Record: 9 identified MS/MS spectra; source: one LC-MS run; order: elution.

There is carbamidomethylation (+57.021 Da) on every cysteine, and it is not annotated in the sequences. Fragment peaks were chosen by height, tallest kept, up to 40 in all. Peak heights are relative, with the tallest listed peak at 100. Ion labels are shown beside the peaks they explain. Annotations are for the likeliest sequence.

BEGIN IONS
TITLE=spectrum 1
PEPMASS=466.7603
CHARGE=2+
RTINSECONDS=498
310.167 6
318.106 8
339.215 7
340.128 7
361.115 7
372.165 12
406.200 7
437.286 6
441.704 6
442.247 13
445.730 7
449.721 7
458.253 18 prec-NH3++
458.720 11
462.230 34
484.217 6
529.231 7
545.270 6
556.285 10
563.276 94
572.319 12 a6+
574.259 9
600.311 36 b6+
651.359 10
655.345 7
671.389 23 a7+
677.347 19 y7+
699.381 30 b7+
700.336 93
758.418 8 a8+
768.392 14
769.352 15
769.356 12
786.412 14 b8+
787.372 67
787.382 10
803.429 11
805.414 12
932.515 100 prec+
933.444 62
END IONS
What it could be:
* VRADGTVSK - 99%
Intensity explained: 31%; Observed mass: 931.506 Da; Residues whose order the peaks leave open: V1-R2, A3-T6

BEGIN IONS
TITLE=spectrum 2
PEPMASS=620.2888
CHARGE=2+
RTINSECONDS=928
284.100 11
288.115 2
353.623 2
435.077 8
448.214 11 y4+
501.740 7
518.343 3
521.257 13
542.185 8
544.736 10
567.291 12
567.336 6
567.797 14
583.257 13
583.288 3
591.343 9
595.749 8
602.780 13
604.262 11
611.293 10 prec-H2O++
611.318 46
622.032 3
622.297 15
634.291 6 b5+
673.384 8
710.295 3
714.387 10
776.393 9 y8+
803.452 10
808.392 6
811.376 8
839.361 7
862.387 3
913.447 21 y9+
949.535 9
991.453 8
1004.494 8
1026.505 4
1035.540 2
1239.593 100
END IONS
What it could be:
* YYHGLSADSAR - 90%
Intensity explained: 12%; Observed mass: 1238.563 Da; Residues whose order the peaks leave open: G4-L5, S6-A7, D8-R11

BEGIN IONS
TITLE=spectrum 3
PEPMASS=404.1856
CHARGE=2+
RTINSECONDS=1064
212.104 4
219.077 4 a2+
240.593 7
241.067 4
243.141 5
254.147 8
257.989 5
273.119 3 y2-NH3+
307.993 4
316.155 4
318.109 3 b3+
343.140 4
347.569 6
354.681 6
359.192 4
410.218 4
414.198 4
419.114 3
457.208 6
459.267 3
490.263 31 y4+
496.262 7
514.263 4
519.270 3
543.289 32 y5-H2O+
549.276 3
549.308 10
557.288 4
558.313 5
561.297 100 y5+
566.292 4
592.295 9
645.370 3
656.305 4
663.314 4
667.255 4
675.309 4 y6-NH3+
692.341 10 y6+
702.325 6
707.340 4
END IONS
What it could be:
* DMASLDR - 85%
* anything else - 15%
Intensity explained: 55%; Observed mass: 806.357 Da; Residues whose order the peaks leave open: S4-R7

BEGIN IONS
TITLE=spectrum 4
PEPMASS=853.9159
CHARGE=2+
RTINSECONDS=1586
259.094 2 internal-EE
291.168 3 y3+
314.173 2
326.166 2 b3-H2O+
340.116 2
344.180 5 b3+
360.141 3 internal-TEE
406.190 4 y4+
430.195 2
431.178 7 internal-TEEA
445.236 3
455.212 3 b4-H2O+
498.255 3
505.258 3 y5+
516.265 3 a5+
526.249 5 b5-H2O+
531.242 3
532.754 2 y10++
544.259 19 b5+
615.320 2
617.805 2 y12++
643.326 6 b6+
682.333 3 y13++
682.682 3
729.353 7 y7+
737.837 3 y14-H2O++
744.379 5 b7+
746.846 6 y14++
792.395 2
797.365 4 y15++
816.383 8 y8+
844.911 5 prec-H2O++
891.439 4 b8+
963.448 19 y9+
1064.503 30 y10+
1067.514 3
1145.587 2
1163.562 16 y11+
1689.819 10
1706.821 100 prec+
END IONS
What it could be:
* LTEEAVTFSSHVDGSK - 99%
Intensity explained: 88%; Observed mass: 1705.817 Da; Residues whose order the peaks leave open: S10-H11, G14-K16

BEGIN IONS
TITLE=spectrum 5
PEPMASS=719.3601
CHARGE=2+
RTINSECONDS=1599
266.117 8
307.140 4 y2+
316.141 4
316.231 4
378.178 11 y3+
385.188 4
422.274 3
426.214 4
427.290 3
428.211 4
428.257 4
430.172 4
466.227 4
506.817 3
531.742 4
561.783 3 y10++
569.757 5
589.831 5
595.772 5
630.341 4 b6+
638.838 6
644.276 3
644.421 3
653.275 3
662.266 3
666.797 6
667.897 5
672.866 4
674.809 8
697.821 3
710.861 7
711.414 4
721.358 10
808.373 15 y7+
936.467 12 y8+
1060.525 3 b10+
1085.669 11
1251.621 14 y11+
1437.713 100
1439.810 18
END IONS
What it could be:
* SVESVKGLMEACK - 99%
Intensity explained: 20%; Observed mass: 1436.706 Da; Residues whose order the peaks leave open: S1-V2, S4-V5, G7-E10, C12-K13

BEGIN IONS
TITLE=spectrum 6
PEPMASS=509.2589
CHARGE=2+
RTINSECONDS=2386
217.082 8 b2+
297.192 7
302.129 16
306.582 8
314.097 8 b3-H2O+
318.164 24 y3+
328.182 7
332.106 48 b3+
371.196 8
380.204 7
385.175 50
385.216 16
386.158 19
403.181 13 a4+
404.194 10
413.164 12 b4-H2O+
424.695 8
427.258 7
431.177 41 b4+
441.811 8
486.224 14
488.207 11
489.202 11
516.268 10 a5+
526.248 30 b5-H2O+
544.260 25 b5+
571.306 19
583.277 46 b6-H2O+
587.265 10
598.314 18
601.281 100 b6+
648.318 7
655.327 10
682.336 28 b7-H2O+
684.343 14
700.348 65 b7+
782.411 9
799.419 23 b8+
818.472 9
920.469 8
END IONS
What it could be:
* ESDVLGVVEA - 99%
Intensity explained: 61%; Observed mass: 1016.503 Da; Residues whose order the peaks leave open: E1-S2, E9-A10

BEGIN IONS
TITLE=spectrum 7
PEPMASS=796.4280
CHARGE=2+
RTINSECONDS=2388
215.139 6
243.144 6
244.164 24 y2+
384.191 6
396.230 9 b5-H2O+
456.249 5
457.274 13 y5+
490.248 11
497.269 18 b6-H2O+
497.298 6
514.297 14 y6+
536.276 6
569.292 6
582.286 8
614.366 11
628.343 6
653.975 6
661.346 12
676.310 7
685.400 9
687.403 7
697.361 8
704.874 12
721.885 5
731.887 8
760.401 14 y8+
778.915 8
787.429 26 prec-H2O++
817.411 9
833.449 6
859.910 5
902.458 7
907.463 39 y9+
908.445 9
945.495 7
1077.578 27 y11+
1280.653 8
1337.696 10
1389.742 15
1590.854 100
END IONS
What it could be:
* IAAGTTGLFM[+15.9949]VGGGVPK - 90%
Intensity explained: 35%; Observed mass: 1590.841 Da; Residues whose order the peaks leave open: I1-T6, G7-L8, M10-V11, G13-V15, P16-K17

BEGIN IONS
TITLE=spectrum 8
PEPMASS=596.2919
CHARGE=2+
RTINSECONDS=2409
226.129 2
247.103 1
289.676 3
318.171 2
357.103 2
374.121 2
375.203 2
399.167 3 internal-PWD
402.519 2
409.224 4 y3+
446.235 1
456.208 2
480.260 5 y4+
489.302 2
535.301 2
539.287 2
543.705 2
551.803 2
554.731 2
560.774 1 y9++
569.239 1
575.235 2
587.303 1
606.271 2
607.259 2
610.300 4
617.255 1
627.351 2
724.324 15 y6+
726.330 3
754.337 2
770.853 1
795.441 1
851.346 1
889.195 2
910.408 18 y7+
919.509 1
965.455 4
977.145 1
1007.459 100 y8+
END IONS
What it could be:
* AIPWDEAFSR - 99%
Intensity explained: 71%; Observed mass: 1190.569 Da; Residues whose order the peaks leave open: D5-E6, F8-R10

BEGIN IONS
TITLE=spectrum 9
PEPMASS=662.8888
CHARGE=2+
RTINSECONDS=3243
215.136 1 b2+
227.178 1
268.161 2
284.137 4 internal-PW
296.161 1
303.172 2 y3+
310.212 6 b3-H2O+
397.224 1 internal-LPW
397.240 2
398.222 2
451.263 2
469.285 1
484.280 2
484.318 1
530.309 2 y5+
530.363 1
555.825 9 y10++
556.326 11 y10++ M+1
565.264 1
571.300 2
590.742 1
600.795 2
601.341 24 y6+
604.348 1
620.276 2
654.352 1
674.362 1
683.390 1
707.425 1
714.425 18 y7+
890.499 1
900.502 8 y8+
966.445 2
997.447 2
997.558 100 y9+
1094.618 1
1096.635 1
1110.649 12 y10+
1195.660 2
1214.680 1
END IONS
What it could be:
* ITLPWIANLGAR - 99%
Intensity explained: 83%; Observed mass: 1323.763 Da; Residues whose order the peaks leave open: I1-T2, N8-L9, G10-R12

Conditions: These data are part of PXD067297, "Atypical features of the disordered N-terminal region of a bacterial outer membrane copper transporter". Derived from Caulobacter vibrioides NA1000. Sample details: strain: NA1000; medium: PYE. The protease used was trypsin. Run on timsTOF Pro.